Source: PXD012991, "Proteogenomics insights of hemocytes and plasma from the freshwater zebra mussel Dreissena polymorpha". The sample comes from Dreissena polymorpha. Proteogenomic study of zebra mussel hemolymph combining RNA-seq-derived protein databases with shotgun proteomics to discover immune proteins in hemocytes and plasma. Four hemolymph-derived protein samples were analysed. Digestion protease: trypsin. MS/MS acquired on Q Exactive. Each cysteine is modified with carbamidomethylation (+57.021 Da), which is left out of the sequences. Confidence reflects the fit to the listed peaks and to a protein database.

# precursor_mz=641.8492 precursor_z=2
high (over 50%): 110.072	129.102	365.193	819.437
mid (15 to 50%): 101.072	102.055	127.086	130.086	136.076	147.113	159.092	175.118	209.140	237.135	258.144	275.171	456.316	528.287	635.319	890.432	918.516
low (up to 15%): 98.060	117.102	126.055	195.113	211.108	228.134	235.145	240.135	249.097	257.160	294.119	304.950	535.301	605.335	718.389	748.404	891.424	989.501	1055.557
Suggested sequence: VQHVAISCIQK
P(correct): 0.99
Modified residues: only the fixed ones; Error: -1.9 ppm; Explained intensity: 70%
Identified fragments:
Q immonium 101.07
H immonium 110.07
y1-H2O 129.10
y1-NH3 130.09
y1 147.11
internal HV-CO 209.14
b2-NH3 211.11
b2 228.13
internal HV 237.14
y2-H2O 257.16
y2-NH3 258.14
y2 275.17
b3 365.19
y9²⁺ 528.29
b5 535.30
y5 635.32
b7-NH3 718.39
y6 748.40
y7 819.44
y8 918.52
y9 1055.56